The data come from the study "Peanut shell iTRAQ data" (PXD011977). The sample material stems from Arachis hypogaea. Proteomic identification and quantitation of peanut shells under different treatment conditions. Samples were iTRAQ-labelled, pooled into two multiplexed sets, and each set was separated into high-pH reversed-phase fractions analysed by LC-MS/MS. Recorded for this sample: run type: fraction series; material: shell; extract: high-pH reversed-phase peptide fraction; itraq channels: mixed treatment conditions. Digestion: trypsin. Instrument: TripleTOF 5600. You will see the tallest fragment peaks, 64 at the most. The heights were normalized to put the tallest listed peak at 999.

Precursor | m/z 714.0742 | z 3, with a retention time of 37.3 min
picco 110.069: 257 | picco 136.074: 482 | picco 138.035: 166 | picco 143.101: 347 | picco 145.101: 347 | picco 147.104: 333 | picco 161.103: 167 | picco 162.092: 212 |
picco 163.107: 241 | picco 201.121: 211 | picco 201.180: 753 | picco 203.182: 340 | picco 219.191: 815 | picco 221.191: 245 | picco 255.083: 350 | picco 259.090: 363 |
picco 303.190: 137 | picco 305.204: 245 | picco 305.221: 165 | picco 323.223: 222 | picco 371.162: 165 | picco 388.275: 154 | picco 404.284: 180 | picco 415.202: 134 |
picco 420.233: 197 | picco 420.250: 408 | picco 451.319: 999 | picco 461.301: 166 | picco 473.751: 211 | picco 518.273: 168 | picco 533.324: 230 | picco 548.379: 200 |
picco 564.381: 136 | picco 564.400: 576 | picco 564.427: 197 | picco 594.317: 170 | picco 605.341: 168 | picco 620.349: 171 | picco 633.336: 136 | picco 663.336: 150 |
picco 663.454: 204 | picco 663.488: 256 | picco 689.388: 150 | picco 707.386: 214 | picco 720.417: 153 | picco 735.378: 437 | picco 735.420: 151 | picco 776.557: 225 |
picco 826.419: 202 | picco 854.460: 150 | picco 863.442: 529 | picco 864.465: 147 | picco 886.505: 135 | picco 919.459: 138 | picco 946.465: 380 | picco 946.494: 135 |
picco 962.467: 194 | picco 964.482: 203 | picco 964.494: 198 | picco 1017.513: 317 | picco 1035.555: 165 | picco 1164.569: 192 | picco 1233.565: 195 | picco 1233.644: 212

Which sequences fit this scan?
[+304.2054]-DISDQTAESLLVLK[+304.2054], 0.99

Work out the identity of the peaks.
420.233 -> b1, 451.319 -> y1, 533.324 -> b2, 564.400 -> y2, 620.349 -> b3, 707.386 -> a4, 735.378 -> b4, 776.557 -> y4, 863.442 -> b5, 946.465 -> b6-H2O, 964.494 -> b6, 1017.513 -> b7-H2O, 1164.569 -> b8

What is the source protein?
Eukaryotic translation initiation factor 3 subunit I (Ahy_B03g061977, A0A444ZSN4), residues 130 to 143.

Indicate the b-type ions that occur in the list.
b1, b2, b3, b4, b5, b6 and b8.

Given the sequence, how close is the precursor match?
That is an error of -11.2 ppm, since the calculated m/z is 714.0822.

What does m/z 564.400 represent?
The ion y2 accounts for m/z 564.400: the last 2 residues (LK), charge 1+.